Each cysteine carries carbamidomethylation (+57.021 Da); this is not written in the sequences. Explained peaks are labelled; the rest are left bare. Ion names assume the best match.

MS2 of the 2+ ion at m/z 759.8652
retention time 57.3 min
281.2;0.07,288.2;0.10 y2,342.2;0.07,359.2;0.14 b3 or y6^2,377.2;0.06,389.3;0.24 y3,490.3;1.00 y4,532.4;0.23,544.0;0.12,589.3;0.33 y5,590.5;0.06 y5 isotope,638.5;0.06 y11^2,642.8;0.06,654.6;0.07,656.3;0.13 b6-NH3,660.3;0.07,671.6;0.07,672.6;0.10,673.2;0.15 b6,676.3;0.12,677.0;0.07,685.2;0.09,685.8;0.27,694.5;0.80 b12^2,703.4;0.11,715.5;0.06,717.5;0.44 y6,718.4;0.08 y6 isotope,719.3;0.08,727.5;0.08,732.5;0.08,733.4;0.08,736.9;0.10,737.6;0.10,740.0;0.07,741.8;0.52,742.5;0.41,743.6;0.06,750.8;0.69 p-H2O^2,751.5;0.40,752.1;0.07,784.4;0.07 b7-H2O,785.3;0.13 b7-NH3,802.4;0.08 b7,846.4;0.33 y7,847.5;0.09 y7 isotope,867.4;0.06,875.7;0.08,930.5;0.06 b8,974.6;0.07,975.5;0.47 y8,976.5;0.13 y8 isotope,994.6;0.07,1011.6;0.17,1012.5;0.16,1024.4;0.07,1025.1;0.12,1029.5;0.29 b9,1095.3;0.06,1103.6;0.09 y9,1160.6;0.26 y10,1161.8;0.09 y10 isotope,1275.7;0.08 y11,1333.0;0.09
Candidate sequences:
1) WGDGQEEQVTTRL - very high
Mods: none; Formula: C64H99N19O24; Backbone bonds with an ion: 11 of 12; Precursor neutral mass: 1517.716 Da; Order taken from the database: W1-G2

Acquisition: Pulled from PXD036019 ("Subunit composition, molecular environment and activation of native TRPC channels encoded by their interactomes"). Species in the dataset: Mus musculus and Rattus norvegicus. Conditions of this sample: material: brain plasma membrane-enriched fraction; extract: solubilised in ComplexioLyte CL-91. Proteins were subjected to digestion with trypsin. Expect fragment mass errors of up to 0.5 m/z.